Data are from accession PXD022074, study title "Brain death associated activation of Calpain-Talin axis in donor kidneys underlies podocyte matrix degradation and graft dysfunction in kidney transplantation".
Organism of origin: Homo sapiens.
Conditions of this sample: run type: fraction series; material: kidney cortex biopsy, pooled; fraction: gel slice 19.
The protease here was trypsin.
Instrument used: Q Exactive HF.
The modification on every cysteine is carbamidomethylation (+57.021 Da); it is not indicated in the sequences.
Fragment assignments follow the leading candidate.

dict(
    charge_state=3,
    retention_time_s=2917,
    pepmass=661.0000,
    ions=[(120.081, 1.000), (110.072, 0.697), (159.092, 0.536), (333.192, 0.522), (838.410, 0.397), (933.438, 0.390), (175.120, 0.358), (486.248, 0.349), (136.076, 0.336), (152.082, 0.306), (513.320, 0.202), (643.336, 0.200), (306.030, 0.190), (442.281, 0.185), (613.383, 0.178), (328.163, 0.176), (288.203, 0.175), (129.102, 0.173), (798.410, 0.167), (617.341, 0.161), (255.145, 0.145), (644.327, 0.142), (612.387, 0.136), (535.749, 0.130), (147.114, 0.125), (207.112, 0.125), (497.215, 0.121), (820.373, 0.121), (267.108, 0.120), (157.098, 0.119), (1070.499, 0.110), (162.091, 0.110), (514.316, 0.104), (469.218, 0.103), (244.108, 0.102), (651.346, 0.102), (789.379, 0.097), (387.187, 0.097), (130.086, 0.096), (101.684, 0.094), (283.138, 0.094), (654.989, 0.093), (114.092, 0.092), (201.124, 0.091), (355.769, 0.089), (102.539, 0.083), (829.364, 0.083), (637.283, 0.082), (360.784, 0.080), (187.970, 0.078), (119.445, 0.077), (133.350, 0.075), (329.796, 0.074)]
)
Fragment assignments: y1 +R (175.120) | y2 +L (288.203) | y6 (617.341) | y8 +GD (789.379) | y10 +GS (933.438) | y11 +H (1070.499) | y11++ (535.749) | b2 +[Acetyl]-HS (267.108) | b6 (651.346) | b7 +F (798.410) | a1 (152.082) | precursor-H2O+++ (654.989) | int(SL) (201.124) | imm(H) (110.072) | imm(F) (120.081)
Possible identities:
1. [Acetyl]-HSASLIFLHGSGDSGQGLR (0.70)
2. something unlisted (0.30)